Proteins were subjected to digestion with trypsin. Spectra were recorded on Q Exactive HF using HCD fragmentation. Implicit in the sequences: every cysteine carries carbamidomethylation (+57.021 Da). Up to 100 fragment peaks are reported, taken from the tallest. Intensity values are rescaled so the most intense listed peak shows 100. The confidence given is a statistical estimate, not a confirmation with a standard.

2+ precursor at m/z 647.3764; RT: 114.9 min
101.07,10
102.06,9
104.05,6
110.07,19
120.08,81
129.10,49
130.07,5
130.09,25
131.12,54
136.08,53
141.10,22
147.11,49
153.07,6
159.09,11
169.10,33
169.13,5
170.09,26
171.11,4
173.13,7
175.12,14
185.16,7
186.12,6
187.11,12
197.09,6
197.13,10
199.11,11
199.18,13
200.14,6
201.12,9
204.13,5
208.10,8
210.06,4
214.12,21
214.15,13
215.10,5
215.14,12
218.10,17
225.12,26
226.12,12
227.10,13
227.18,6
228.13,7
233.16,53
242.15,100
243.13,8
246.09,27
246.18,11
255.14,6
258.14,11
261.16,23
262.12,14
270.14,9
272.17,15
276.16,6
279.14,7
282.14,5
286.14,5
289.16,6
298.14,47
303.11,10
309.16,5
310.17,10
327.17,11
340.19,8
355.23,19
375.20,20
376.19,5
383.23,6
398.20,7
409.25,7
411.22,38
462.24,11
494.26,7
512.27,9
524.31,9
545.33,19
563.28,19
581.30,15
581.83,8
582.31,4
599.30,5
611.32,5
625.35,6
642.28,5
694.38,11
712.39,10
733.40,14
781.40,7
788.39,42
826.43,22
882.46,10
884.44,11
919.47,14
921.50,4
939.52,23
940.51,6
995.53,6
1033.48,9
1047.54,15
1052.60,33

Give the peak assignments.
242.15 [b2+] | 136.08 [imm. Y] | 129.10 [y1-H2O+] | 147.11 [y1+] | 411.22 [y3+] | 1052.60 [y9+] | 225.12 [b2-NH3+] | 130.09 [y1-NH3+] | 939.52 [y8+] | 826.43 [y7+] | 355.23 [b3+] | 214.15 [a2+] | 694.38 [y6-H2O+] | 101.07 [imm. Q] | 712.39 [y6+] | 310.17 [y2+] | 524.31 [y4+] | 581.83 [y10-H2O++] | 625.35 [y5+] | 921.50 [y8-H2O+]

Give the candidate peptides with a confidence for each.
LQLLNSTLTYK
How sure: 99%

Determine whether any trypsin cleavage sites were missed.
No, none.

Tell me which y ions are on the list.
y1, y2, y3, y4, y5, y6, y7, y8 and y9.

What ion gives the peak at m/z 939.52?
The peak at m/z 939.52 belongs to y8+, i.e. the last 8 residues (LNSTLTYK), charge 1+.

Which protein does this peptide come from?
ABC transporter domain-containing protein (pmp-1, Q18597, Caenorhabditis elegans), residues 7 to 17.